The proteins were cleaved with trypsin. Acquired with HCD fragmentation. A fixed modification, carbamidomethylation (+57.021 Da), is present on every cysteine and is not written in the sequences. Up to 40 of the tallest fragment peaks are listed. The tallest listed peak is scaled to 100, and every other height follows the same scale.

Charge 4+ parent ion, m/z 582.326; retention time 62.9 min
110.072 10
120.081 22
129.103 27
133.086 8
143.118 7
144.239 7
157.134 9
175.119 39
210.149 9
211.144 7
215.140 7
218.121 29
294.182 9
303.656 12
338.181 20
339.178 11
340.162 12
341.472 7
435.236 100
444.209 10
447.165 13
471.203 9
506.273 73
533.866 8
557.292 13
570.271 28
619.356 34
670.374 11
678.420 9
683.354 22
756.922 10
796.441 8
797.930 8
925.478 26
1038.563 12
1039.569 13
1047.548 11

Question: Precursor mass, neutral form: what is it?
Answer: 2325.275 Da, calculated as (m/z − 1.00728) × 4.

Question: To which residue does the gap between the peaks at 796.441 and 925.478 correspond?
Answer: The difference is 129.037, which corresponds to glutamate (E), residue mass 129.043.

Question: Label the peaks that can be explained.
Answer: 175.119 = y1 +R | 338.181 = y2 +Y | 435.236 = y3 +P | 218.121 = y3^2+ | 506.273 = y4 +A | 619.356 = y5 +L | 1047.548 = y9 | 340.162 = b3 +TTH | 471.203 = b4 +M | 570.271 = b5 +V | 683.354 = b6 +L | 796.441 = b7 +L | 925.478 = b8 +E | 1038.563 = b9 +I | 797.930 = b14^2+ | 756.922 = y13-H2O^2+ | 444.209 = int KEEG | 110.072 = Imm-H | 1039.569 = b9 isotope

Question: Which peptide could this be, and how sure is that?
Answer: TTHMVLLEIIKEEGLLAPYR
Probability: 0.99

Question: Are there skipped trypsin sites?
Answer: Cleavage did not occur after K11; the total is 1.

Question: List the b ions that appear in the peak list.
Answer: b3, b4, b5, b6, b7, b8, b9 and b14.